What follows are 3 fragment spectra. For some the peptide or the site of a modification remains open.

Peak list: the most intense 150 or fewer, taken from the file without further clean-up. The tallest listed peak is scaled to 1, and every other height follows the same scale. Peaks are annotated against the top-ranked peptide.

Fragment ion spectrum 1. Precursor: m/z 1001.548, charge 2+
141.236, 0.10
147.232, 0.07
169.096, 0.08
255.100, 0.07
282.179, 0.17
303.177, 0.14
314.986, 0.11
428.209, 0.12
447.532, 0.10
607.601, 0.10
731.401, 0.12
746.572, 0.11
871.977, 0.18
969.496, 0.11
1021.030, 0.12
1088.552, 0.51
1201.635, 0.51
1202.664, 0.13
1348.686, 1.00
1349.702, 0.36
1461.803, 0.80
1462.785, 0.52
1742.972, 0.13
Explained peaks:
  169.096 internal-PA
  282.179 internal-PAI
  303.177 y3
  428.209 b5
  731.401 y7
  871.977 y16^2
  1088.552 y10
  1201.635 y11
  1348.686 y12
  1461.803 y13
  1742.972 y16
Top candidate: ASTPAILFLDEIDSILGAR
Probability: 0.90
Bonds covered: 8 of 18
Measured neutral mass: 2001.081 Da

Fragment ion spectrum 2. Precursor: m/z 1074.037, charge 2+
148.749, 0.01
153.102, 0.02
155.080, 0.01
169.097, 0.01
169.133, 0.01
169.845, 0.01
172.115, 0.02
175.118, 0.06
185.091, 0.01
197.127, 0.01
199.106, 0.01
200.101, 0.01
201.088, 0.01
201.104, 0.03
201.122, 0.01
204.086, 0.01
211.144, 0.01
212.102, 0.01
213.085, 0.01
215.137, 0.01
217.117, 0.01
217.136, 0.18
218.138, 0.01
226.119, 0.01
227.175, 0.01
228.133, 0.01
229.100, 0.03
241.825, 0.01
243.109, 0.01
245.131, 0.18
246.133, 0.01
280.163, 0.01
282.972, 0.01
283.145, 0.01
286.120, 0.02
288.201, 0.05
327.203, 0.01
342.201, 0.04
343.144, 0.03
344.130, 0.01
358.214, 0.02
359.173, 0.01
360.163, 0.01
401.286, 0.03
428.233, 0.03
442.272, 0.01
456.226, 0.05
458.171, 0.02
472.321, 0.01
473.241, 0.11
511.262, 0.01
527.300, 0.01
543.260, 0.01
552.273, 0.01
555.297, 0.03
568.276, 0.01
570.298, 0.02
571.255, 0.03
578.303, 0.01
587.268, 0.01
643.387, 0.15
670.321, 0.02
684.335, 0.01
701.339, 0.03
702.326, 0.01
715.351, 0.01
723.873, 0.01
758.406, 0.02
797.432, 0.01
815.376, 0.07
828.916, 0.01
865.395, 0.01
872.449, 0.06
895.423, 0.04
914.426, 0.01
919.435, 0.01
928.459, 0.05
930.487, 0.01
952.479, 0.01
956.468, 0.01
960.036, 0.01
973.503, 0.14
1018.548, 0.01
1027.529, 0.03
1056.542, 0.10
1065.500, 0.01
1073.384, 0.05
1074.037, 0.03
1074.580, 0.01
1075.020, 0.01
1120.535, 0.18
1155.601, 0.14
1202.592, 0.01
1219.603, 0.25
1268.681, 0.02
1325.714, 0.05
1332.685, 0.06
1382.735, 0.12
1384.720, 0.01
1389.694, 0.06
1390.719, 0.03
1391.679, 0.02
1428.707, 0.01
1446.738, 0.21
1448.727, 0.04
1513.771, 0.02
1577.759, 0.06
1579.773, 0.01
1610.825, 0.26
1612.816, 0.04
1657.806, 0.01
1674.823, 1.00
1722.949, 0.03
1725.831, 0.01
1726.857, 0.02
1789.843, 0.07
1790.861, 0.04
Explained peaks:
  175.118 y1
  185.091 internal-DP-28
  201.104 internal-PM-28
  213.085 internal-DP
  217.136 a2
  218.138 a2+i
  227.175 internal-LL
  228.133 internal-GGI
  229.100 internal-PM
  243.109 internal-GNA
  245.131 b2
  246.133 b2+i
  286.120 internal-PMG
  288.201 y2
  327.203 internal-GGIV
  342.201 internal-LLD
  343.144 internal-PMGG
  358.214 b3
  359.173 internal-MGGI
  401.286 y3
  456.226 internal-PMGGI
  472.321 y4
  473.241 b4
  555.297 internal-PMGGIV
  570.298 b5
  643.387 y6
  701.339 b6
  715.351 y14-17^2
  723.873 y14^2
  758.406 y7
  815.376 b8
  828.916 y16-18^2
  872.449 y8
  895.423 y17^2
  928.459 b9
  956.468 y9-17
  973.503 y9
  1027.529 b10
  1056.542 y10-64
  1074.037 precursor^2
  1120.535 y10
  1155.601 y11-64
  1202.592 y11-17
  1219.603 y11
  1325.714 y13-64
  1332.685 y12
  1382.735 y14-64
  1389.694 y13
  1428.707 y14-18
  1446.738 y14
  1513.771 y15-64
  1577.759 y15
  1610.825 y16-64
  1657.806 y16-17
  1674.823 y16
  1789.843 y17
  1790.861 y17+i
Top candidate: MLLDPMGGIVM[Oxidation]TNDGNAILR
Probability: 0.99
Bonds covered: 17 of 19
Measured neutral mass: 2146.059 Da

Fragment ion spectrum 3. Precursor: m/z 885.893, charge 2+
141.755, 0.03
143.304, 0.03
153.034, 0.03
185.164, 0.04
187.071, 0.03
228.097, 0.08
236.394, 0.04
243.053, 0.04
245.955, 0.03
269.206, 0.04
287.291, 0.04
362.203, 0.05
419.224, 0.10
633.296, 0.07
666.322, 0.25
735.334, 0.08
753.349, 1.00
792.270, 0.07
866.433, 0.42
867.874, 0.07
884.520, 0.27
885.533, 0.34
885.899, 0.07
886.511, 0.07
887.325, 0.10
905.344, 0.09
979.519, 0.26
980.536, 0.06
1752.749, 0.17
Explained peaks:
  792.270 b7
  885.899 precursor^2
  979.519 y8
Top candidate: TDCDIEDDRLAAMFR
Probability: 0.60
Measured neutral mass: 1769.771 Da

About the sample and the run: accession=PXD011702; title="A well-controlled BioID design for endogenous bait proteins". Sampled organism(s): Homo sapiens. Digestion enzyme: trypsin. For these measurements the instrument was Q Exactive. These are deconvoluted peaks, so an ion of higher charge, the precursor included, can appear at its 1+ m/z.